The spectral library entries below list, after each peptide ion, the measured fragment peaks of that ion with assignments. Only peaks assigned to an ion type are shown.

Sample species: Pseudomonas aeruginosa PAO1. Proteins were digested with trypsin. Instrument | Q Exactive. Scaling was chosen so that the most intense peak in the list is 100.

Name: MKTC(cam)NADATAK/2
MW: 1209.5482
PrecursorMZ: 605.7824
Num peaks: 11
84.082 9 imm K-NH3
104.054 9 imm M
129.103 100 y1-H2O
218.150 5 y2
260.143 27 b2
390.236 16 y4
540.264 7 y10^2
596.775 7 prec-H2O^2
690.351 8 y7
850.374 8 y8
951.423 63 y9
Estimated confidence: 0.99